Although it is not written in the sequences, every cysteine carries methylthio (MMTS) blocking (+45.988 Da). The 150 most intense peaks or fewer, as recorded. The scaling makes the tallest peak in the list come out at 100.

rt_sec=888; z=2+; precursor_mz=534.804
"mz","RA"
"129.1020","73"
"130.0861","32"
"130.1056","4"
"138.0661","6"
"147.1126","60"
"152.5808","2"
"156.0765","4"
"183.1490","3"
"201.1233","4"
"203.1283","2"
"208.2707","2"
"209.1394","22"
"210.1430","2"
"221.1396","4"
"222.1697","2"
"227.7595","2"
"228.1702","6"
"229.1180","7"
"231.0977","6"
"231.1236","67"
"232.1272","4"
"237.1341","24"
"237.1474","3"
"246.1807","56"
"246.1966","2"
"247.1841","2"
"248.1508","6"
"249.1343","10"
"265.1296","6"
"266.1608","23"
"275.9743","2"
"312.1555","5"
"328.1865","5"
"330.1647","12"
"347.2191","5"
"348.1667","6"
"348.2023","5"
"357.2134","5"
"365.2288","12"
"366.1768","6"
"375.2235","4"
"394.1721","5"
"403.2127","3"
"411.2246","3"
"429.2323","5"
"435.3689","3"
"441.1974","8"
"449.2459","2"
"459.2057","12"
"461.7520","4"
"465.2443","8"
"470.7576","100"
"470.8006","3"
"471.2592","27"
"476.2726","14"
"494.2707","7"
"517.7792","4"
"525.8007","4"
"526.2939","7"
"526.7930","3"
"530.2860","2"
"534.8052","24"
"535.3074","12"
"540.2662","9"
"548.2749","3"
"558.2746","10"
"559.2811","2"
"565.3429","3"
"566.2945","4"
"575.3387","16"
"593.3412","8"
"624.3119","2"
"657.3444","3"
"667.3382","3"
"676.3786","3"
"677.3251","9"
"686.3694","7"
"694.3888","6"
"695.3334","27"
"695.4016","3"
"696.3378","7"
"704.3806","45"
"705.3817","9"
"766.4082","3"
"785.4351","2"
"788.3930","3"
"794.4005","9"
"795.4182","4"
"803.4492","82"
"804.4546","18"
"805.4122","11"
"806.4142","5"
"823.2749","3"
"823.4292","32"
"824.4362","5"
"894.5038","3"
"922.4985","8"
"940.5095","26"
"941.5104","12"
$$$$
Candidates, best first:
1) KHVEVTEVK - secure
Calculated mass: 1067.5975 Da
Share of listed intensity explained: 79%
Bond coverage: 8 of 8
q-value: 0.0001
Source protein: Nucleolar protein 56 (AXG93_2415s1090, A0A176VUP9)
Peak assignments:
| m/z | ion |
|---|---|
| 129.1020 | y1-H2O |
| 130.0861 | y1-NH3 |
| 130.1056 | y1-H2O 13C |
| 147.1126 | y1 |
| 201.1233 | int(VT) |
| 209.1394 | int(HV-CO) |
| 210.1430 | int(HV-CO) 13C |
| 228.1702 | y2-H2O |
| 229.1180 | int(VE) |
| 231.0977 | int(TE) |
| 237.1341 | int(HV) |
| 246.1807 | y2 |
| 247.1841 | y2 13C |
| 248.1508 | b2-H2O |
| 249.1343 | b2-NH3 |
| 266.1608 | b2 |
| 312.1555 | int(EVT-H2O) |
| 328.1865 | int(VEV) |
| 330.1647 | int(EVT) |
| 347.2191 | b3-H2O |
| 348.1667 | int(HVE-H2O) |
| 348.2023 | b3-NH3 |
| 357.2134 | y3-H2O |
| 365.2288 | b3 |
| 366.1768 | int(HVE) |
| 375.2235 | y3 |
| 403.2127 | b7-H2O++ |
| 429.2323 | int(VEVT) |
| 459.2057 | int(EVTE) |
| 461.7520 | b8++ |
| 465.2443 | int(HVEV) |
| 470.7576 | y8++ |
| 471.2592 | y8++ 13C |
| 476.2726 | y4 |
| 494.2707 | b4 |
| 525.8007 | precursor-H2O++ |
| 526.2939 | precursor-NH3++ |
| 526.7930 | precursor-NH3++ 13C |
| 534.8052 | precursor++ |
| 535.3074 | precursor++ 13C |
| 565.3429 | a5 |
| 575.3387 | y5 |
| 593.3412 | b5 |
| 676.3786 | b6-H2O |
| 686.3694 | y6-H2O |
| 694.3888 | b6 |
| 704.3806 | y6 |
| 705.3817 | y6 13C |
| 785.4351 | y7-H2O |
| 803.4492 | y7 |
| 804.4546 | y7 13C |
| 805.4122 | b7-H2O |
| 806.4142 | b7-H2O 13C |
| 823.4292 | b7 |
| 824.4362 | b7 13C |
| 894.5038 | a8 |
| 922.4985 | b8 |
| 940.5095 | y8 |
| 941.5104 | y8 13C |

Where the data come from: The origin of the sample is Marchantia polymorpha. Cleaved with trypsin. Fragment spectra were generated by HCD and measured on Orbitrap Exploris 480.